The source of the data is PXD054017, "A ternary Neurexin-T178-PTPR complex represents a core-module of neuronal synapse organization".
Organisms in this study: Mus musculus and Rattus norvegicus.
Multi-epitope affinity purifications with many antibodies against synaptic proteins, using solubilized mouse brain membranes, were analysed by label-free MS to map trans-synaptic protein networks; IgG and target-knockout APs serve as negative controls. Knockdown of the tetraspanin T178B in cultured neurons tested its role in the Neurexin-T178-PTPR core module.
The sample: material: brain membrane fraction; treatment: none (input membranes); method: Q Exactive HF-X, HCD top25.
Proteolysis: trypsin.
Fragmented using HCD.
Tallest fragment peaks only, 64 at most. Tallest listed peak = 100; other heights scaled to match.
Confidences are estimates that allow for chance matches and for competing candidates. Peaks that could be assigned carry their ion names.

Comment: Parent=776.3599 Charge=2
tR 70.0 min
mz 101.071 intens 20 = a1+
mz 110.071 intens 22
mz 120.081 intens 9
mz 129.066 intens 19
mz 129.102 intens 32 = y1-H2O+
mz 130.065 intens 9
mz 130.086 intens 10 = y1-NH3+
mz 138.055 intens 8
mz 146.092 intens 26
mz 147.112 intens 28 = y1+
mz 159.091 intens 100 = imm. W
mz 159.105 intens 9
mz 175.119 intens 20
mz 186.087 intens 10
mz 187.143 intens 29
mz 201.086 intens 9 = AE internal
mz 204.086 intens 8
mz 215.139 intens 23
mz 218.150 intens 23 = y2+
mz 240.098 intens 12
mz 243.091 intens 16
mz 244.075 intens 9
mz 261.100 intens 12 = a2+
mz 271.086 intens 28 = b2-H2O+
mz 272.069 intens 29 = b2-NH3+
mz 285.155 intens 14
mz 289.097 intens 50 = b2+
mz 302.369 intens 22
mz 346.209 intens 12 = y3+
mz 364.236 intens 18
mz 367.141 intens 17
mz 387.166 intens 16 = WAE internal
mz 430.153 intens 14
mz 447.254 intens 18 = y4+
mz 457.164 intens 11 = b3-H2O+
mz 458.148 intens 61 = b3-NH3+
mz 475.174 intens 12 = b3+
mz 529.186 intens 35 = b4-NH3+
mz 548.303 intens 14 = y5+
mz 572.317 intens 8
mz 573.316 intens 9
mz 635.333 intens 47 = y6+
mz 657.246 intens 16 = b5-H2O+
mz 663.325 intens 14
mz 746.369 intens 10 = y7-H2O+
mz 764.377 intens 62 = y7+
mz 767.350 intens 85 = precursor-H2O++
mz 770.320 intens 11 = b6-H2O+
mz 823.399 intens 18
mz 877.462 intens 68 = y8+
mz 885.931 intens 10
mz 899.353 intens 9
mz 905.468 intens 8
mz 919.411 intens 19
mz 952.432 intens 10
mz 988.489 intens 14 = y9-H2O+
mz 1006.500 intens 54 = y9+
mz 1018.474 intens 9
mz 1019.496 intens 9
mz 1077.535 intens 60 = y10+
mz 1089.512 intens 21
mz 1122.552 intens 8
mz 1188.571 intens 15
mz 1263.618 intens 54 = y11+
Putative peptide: QC(cam)WAELESTTQAK
Probability: 99%
PTMs: carbamidomethylation on C2
Explained intensity: 67%
Bonds covered: 11 of 12
Precursor neutral mass: 1550.705 Da